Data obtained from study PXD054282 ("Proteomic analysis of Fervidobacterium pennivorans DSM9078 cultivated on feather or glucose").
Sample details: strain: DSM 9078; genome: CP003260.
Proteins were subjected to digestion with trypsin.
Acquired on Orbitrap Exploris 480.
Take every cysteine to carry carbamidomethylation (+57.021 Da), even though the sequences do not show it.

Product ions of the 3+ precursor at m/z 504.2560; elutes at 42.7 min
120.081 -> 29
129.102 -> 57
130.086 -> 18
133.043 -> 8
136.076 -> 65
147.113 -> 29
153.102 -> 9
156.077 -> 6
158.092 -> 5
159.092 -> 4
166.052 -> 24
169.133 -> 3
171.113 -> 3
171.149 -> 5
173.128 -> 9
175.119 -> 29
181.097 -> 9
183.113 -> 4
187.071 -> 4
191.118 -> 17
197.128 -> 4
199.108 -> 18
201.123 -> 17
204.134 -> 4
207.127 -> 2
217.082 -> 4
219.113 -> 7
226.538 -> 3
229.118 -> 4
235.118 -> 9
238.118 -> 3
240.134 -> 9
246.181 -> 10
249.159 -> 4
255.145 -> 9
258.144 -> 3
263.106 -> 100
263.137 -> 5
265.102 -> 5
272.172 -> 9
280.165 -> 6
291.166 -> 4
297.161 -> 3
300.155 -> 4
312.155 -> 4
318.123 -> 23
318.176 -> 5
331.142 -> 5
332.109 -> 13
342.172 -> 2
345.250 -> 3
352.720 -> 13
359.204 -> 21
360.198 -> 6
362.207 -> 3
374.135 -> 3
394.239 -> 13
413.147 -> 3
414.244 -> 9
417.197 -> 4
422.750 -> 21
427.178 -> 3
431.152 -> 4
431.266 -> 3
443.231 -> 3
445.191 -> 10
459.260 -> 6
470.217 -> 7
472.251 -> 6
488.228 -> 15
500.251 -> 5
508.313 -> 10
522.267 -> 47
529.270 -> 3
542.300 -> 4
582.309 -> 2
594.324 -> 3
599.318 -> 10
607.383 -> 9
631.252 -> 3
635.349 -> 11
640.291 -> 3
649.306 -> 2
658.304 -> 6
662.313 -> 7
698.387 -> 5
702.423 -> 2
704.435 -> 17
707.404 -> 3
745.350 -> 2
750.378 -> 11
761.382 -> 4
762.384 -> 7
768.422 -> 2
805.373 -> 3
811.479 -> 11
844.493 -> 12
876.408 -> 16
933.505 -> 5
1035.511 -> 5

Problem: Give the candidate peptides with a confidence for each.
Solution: {"AFEKGEVDIYSPR": 0.99}

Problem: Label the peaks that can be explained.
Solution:
120.081 immonium F
136.076 immonium Y
158.092 y1-NH3+
175.119 y1+
191.118 a2+
219.113 b2+
255.145 y2-NH3+
272.172 y2+
318.176 y5++
359.204 y3+
522.267 y4+
582.309 y10++
635.349 y5+
662.313 b6+
750.378 y6+
761.382 b7+
876.408 b8+
1035.511 y9+